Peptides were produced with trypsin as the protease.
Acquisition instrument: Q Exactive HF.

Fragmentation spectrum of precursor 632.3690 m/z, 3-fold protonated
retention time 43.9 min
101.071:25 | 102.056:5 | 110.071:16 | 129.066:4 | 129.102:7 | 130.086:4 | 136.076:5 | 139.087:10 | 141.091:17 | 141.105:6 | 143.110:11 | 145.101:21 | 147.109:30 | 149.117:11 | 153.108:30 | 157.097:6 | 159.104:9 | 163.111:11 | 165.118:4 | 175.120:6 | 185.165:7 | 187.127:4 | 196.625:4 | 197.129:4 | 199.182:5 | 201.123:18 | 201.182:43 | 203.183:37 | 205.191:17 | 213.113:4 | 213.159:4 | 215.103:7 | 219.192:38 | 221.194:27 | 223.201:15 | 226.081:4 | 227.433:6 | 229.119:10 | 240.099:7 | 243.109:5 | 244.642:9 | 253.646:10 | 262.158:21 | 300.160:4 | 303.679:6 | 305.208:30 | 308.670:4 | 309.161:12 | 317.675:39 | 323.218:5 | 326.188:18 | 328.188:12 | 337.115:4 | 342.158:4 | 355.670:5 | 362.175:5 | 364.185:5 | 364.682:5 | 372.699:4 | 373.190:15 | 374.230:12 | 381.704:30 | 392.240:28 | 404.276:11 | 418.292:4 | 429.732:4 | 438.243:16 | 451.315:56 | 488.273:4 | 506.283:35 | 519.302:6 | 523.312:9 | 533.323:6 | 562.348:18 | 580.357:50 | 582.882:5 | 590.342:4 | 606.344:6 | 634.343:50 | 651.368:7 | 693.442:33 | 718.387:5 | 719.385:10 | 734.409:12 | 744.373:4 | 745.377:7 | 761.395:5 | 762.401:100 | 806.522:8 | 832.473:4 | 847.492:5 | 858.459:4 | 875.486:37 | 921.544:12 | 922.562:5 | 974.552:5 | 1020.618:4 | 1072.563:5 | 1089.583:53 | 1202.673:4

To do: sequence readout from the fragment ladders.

The uncharged mass of the precursor at m/z 632.3690 (3+) is 1894.085 Da.

y-ion ladder, read starting at the C-terminus, from H2O plus a proton (19.018):
y1 451.315: +432.297 = K(+304.21)
y2 580.357: +129.042 = E
y3 693.442: +113.085 = L/I
y4 806.522: +113.080 = L/I
y5 921.544: +115.022 = D
y6 1020.618: +99.074 = V
Gap between the last y ion and the whole peptide (MH+): 874.47 = unidentified residues

Beginning at a proton (1.007), read the b ions from the N-terminus:
b1 392.240: +391.233 = S with the terminal +304.21
b2 506.283: +114.043 = N
b3 634.343: +128.060 = Q
b4 762.401: +128.058 = Q
b5 875.486: +113.085 = L/I
b6 974.552: +99.066 = V
b7 1089.583: +115.031 = D
b8 1202.673: +113.090 = L/I
Gap between the last b ion and the whole peptide (MH+, less water): 674.41 = unidentified residues

[iTRAQ8plex]-SNQQLVDIIEK[iTRAQ8plex] is the matched peptide, and its calculated mass is 1894.099 Da. The ladders do not distinguish L from I.

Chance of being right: 99%
Ions assigned: y(1) at 451.32 | y(2) at 580.36 | y(3) at 693.44 | y(4) at 806.52 | y(5) at 921.54 | y(6) at 1020.62 | b(1) at 392.24 | b(2) at 506.28 | b(3) at 634.34 | b(4) at 762.40 | b(5) at 875.49 | b(6) at 974.55 | b(7) at 1089.58 | b(8) at 1202.67 | y(2)-18 at 562.35 | b(2)-18 at 488.27 | b(4)-17 at 745.38 | b(5)-17 at 858.46 | b(7)-17 at 1072.56 | a(3) at 606.34 | a(4) at 734.41 | a(5) at 847.49 | int LVD at 328.19 | immonium Q at 101.07 | immonium E at 102.06 | whole tag at 305.21